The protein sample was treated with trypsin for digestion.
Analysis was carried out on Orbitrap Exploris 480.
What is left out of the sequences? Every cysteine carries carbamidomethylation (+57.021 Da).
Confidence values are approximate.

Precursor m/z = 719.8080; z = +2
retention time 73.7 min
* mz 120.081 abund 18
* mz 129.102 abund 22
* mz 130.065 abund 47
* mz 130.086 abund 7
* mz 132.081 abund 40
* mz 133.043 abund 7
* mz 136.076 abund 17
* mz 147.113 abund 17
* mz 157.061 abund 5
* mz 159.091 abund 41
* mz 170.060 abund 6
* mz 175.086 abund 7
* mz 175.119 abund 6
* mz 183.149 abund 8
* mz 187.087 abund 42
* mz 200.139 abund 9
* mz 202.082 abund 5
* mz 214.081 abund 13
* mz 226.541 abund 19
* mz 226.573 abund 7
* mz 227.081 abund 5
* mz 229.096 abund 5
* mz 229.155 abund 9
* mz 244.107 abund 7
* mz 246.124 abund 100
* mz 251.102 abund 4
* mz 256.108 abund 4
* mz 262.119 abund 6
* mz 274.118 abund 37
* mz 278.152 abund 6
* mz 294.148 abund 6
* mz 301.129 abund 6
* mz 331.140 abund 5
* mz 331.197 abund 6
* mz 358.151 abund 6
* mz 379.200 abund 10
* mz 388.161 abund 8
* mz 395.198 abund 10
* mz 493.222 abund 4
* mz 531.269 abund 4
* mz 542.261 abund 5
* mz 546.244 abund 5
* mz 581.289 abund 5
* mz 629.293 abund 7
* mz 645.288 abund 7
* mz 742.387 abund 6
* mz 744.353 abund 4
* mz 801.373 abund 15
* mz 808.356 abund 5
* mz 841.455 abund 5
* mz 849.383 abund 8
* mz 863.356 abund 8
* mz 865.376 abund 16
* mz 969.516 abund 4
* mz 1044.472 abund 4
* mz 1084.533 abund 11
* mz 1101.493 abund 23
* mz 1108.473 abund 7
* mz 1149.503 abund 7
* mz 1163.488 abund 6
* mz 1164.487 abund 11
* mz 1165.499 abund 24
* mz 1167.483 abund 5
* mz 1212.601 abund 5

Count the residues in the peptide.
Its length is 12 residues.

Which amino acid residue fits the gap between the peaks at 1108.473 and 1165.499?
Observed difference: 57.026. Matching residue: glycine (G). Residue mass: 57.021.

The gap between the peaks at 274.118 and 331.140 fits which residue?
The gap amounts to 57.022; the matching residue is glycine (G) at residue mass 57.021.

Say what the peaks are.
{"129.10": "y1-H2O", "130.09": "y1-NH3", "136.08": "imm Y", "147.11": "y1", "159.09": "imm W", "244.11": "int. WG", "246.12": "a2", "251.10": "int. YS", "256.11": "b2-H2O", "274.12": "b2", "294.15": "y2", "301.13": "int. WGG", "331.14": "b3", "331.20": "y3-CH4SO", "358.15": "int. GGWG", "388.16": "b4", "395.20": "y3", "581.29": "y5-CH4SO", "645.29": "y5", "744.35": "y6-CH4SO", "801.37": "y7-CH4SO", "808.36": "y6", "865.38": "y7", "1044.47": "y9-CH4SO", "1101.49": "y10-CH4SO", "1108.47": "y9", "1165.50": "y10"}

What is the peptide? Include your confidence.
SWGGWGYSYTM[Oxidation]K
Confidence in the match: strong

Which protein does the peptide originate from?
Fervidolysin (fls, Q93LQ6), residues 295 to 306 (other genes whose proteins hold it: 3).

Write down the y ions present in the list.
y1, y2, y3, y5, y6, y7, y9 and y10.

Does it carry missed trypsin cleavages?
Count: 0.

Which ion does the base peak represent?
The peak at m/z 246.124 is the ion a2, which here means the first 2 residues (SW), charge 1+, minus CO.